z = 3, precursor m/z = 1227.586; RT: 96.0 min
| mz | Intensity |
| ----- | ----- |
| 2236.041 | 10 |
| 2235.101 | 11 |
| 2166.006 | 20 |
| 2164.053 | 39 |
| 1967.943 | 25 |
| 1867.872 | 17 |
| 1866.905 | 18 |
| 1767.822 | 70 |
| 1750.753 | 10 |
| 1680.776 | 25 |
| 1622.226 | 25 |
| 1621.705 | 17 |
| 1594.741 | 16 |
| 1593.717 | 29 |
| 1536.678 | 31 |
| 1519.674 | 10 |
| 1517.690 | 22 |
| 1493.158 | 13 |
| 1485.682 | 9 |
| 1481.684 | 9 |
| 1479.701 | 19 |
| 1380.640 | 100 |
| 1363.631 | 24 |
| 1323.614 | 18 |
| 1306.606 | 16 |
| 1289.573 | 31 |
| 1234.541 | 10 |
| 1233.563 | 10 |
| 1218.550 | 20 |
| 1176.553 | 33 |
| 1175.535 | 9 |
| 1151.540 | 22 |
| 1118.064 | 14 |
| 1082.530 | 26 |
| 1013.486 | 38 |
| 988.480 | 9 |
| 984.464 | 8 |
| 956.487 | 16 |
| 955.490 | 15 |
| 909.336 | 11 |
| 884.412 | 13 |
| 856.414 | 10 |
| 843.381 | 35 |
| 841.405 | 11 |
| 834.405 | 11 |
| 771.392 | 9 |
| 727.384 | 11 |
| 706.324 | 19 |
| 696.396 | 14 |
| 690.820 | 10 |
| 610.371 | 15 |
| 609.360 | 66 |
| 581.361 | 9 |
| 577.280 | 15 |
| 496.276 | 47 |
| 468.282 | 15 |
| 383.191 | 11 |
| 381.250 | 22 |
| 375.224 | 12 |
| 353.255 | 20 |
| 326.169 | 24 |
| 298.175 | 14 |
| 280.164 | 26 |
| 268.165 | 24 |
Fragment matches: internal PLG = 268.165 | a_3 = 298.175 | b_3 = 326.169 | y_3 = 375.224 | internal PLGI = 381.250 | internal DPLG = 383.191 | a_5 = 468.282 | b_5 = 496.276 | y_5 = 577.280 | a_6 = 581.361 | b_6 = 609.360 | y_12(2+) = 690.820 | b_7 = 696.396 | y_6 = 706.324 | y_7 = 843.381 | b_8 = 856.414 | y_16(2+) = 884.412 | b_9 = 955.490 | b_9 iso1 = 956.487 | y_18(2+) = 984.464 | y_9 = 1013.486 | y_20(2+) = 1082.530 | y_21(2+) = 1118.064 | y_32(3+) = 1151.540 | y_10 = 1176.553 | y_24(2+) = 1306.606 | y_11 = 1323.614 | y_25(2+) = 1363.631 | y_12 = 1380.640 | y_13 = 1479.701 | y_27(2+) = 1493.158 | b_14 = 1517.690 | y_28(2+) = 1536.678 | y_15 = 1680.776 | y_16 = 1767.822 | y_17 = 1866.905 | y_18 = 1967.943 | y_20 = 2164.053 | y_21 = 2235.101
Plausible peptides:
1) LDPLGISC[+57.0215]VNFDDAPVTVSSNVGFYGLHESDLDK, 99%
Elemental formula: C162H246N40O56S
Share of listed intensity explained: 72%
Bond coverage: 23 of 33

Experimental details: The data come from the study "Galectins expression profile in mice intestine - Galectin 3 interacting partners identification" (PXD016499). The sample under study is from Mus musculus. Peptides were generated by digestion with trypsin. These are HCD spectra.